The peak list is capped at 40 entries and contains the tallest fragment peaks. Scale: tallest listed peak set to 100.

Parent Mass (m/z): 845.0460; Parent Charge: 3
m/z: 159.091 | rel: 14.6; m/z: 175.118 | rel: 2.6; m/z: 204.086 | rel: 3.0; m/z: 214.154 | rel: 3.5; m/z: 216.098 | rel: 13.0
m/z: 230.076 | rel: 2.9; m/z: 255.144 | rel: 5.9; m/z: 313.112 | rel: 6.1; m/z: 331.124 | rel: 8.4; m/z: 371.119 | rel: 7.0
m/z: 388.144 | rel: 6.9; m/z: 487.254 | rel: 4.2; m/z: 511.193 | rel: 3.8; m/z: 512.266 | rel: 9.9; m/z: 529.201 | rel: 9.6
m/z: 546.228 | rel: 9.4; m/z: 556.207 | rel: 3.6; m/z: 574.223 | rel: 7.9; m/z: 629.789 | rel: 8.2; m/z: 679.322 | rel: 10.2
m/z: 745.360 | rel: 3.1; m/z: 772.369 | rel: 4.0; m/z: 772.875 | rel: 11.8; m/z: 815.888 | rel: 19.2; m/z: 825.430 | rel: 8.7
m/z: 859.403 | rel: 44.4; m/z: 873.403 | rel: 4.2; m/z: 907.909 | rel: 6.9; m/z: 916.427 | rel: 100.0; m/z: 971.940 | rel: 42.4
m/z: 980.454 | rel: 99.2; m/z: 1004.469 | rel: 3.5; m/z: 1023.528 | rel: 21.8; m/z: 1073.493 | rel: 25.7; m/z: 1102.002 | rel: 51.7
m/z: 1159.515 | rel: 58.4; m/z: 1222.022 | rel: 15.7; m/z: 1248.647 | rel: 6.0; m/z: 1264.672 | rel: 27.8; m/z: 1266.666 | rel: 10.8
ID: TNDGWQNSSSVVNRDEQESQPR
Certainty: 99%
Also possible: -
Share of listed intensity explained: 80%
Cleavages seen: 13 of 21
Observed mass: 2532.116 Da
Fragment assignments:
159.091  imm(W)
175.118  y1+
216.098  b2+
230.076  int ND
255.144  y2-NH3+
313.112  b3-H2O+
331.124  b3+
371.119  b4-NH3+
388.144  b4+
487.254  y4+
546.228  a5+
556.207  b5-H2O+
574.223  b5+
629.789  y10++
679.322  y11++
772.369  y13++
815.888  y14++
859.403  y15++
873.403  y7+
907.909  y16-NH3++
916.427  y16++
971.940  y17-NH3++
980.454  y17++
1073.493  y18++
1102.002  y19++
1159.515  y20++

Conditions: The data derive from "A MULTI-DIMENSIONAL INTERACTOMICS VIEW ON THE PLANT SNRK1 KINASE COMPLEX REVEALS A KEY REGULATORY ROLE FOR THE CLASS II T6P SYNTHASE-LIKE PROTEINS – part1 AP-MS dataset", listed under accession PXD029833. The sample analysed here came from Arabidopsis thaliana. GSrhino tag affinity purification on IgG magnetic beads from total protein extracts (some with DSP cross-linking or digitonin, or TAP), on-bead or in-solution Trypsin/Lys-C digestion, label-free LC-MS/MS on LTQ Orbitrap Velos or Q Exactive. The digestion used trypsin.